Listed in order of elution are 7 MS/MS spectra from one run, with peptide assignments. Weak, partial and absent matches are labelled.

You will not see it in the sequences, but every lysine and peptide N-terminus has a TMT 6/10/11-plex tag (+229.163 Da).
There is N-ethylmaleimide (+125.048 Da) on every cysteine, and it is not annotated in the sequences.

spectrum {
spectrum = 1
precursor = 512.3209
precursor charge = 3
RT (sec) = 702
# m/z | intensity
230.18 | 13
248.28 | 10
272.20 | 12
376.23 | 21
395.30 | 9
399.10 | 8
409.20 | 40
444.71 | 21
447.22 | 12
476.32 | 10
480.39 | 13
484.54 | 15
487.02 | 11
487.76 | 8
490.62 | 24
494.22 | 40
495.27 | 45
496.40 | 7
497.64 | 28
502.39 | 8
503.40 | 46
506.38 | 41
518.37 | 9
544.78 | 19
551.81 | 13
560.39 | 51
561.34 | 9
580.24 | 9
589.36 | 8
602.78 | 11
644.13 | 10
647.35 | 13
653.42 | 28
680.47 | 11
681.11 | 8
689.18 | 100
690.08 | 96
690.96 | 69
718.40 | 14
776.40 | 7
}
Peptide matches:
#1 TKEAEAAK [0.90]
Chemical formula: C59[13C]12H122N13[15N]3O20
Monoisotopic mass: 1533.9335 Da
From protein: UBX domain-containing protein 4 (Ubxn4, Q8VCH8)
Organism: Mus musculus
Order not shown by the fragments: K2-E3
Assigned peaks:
  376.23 y1 +K
  447.22 y2 +A
  518.37 y3 +A
  647.35 y4 +E
  718.40 y5 +A
  602.78 y7++ +KE
  409.20 b3++ +TKE
  444.71 b4++ +A
  544.78 b6++ +EA
  580.24 b7++ +A
  506.38 precursor-H2O+++

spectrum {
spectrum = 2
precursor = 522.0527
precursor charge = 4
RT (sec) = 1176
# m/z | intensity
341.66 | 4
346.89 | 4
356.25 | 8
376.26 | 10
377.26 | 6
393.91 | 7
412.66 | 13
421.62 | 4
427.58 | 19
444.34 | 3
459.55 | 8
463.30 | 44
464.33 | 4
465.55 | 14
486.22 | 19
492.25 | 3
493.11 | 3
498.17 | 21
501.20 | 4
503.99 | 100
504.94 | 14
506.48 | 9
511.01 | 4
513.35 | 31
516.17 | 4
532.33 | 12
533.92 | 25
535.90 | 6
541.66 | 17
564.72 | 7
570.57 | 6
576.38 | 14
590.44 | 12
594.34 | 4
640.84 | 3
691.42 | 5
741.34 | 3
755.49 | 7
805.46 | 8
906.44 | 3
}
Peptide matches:
#1 RGQVTGTHLTNDISK [0.95]
Chemical formula: C83[13C]8H155N25[15N]2O28
Monoisotopic mass: 2084.1744 Da
From protein: Sterol-4-alpha-carboxylate 3-dehydrogenase, decarboxylating (Nsdhl, Q9R1J0)
Organism: Mus musculus
Order not shown by the fragments: R1-T7
Assigned peaks:
  376.26 y1 +K
  463.30 y2 +S
  576.38 y3 +I
  691.42 y4 +D
  805.46 y5 +N
  906.44 y6 +T
  465.55 b7++
  533.92 b8++ +H
  356.25 b8+++
  590.44 b9++ +L
  640.84 b10++ +T
  427.58 b10+++
  755.49 b12++ +ND
  503.99 b12+++
  541.66 b13+++ +I
  464.33 y2 13C

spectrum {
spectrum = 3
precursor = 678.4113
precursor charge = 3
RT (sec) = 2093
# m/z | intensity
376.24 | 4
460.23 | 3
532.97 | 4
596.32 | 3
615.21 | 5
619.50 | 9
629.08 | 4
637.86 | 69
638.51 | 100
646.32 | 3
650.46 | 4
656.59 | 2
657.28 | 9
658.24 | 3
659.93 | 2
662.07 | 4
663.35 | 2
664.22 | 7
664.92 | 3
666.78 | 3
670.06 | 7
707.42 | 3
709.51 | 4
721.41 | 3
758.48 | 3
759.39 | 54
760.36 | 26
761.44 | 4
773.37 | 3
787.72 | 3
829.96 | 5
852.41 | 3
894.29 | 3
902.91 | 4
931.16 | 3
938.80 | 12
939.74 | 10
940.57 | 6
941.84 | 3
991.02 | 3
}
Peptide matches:
#1 TELADPIKTTEK [0.80]
#2 something else [0.20]
Assigned peaks:
  376.24 y1 +K
  707.42 y4 +TTE
  637.86 y7++ +PIK
  787.72 y10++ +LAD
  460.23 b2 +TE
  759.39 b5 +LAD
  760.36 b5 13C

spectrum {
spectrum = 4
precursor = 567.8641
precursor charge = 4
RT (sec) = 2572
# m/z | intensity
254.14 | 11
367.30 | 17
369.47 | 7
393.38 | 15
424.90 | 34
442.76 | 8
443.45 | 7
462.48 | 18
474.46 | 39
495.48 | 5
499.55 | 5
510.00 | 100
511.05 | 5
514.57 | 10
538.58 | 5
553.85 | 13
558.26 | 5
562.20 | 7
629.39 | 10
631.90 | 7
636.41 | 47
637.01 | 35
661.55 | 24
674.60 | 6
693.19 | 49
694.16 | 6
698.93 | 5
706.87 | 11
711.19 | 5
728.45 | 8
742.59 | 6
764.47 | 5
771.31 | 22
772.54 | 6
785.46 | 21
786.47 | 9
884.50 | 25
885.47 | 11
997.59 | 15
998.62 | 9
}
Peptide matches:
#1 ASIGNIALSPSPVVKK [0.55]
#2 something else [0.45]
Assigned peaks:
  367.30 y2++ +KK
  706.87 y9++
  742.59 y10++ +A
  495.48 y10+++
  884.50 y13++ +GNI
  558.26 b4
  785.46 b6 +NI
  393.38 b6++
  786.47 b6 13C

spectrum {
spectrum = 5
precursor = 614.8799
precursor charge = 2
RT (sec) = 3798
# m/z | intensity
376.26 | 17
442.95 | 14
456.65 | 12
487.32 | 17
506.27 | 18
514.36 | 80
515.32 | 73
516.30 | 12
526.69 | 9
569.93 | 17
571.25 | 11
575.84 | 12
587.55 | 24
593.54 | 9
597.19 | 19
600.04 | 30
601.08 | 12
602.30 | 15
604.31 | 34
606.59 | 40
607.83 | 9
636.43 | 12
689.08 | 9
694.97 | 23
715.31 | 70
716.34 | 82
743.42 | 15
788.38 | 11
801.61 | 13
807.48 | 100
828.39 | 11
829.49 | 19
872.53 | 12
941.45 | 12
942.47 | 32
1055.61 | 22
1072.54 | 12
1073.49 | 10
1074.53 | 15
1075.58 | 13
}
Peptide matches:
#1 QELDLLLR [0.50]
#2 QELDLILR [0.05]
#3 something else [0.45]
Assigned peaks (first sequence):
  514.36 y4
  487.32 b2 +QE
  600.04 b3 +L
  715.31 b4 +D
  828.39 b5 +L
  941.45 b6 +L
  601.08 b3 13C

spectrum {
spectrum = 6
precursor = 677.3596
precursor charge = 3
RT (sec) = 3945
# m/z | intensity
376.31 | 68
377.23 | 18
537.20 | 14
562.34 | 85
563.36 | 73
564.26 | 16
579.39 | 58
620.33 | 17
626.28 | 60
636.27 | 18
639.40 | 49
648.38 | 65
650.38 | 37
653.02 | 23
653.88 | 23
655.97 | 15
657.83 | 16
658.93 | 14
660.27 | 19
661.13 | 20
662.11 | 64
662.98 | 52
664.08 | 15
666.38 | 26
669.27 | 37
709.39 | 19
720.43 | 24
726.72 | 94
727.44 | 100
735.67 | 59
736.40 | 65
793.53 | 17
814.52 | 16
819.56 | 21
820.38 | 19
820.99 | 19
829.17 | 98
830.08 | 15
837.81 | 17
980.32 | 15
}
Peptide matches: no confident match

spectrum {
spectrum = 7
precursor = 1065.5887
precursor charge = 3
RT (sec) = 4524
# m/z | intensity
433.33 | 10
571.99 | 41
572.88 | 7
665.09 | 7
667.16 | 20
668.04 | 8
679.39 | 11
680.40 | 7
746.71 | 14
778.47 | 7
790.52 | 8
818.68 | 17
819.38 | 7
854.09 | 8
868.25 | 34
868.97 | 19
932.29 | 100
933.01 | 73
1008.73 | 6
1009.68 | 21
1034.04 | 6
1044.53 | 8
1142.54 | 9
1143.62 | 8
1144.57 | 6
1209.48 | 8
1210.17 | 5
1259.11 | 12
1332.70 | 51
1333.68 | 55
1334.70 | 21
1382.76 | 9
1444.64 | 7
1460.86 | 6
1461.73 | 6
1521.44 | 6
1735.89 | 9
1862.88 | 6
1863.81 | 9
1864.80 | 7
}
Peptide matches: no confident match

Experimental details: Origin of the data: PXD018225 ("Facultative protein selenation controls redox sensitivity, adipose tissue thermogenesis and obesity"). The material is from Mus musculus. Enzyme: trypsin. Instrument = LTQ Orbitrap Velos; fragmentation = CID. Low-resolution MS/MS; allow 0.5 m/z on fragment masses.